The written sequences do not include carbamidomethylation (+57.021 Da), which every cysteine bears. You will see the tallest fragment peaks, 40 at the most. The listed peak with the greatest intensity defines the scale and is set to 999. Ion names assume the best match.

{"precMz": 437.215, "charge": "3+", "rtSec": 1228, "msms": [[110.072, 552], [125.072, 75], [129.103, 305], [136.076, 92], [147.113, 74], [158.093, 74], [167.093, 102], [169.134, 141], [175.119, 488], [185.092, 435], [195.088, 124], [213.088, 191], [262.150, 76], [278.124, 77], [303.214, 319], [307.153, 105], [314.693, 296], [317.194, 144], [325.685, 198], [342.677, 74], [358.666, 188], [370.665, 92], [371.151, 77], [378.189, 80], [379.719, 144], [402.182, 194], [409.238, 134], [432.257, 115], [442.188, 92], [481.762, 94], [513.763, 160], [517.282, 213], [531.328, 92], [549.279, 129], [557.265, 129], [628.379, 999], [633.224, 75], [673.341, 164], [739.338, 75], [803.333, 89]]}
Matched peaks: 175.119 [y1 +R], 303.214 [y2 +K], 432.257 [y3 +E], 531.328 [y4 +V], 628.379 [y5 +P], 314.693 [y5^2+], 513.763 [y9^2+], 549.279 [y10^2+ +A], 213.088 [b2 +DP], 158.093 [y1-17], 481.762 [y9-64^2+], 517.282 [y10-64^2+], 185.092 [a2], 167.093 [int(GH-28)], 195.088 [int(GH)], 110.072 [immonium H]
Peptide call: DPAGM(ox)GHPVEKR, 0.99
Modifications: oxidation on M5
Chemical formula: C54H88N18O18S
Matched intensity: 60%
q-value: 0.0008
Residues the ladder does not order: D1-P2, G4-H7

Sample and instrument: The sample under study is from Arabidopsis thaliana. Experimental condition: genotype: FER-GFP transgenic; treatment: FER-GFP pull-down. Digestion enzyme: trypsin. Precursors were fragmented using HCD; instrument: Q Exactive Plus.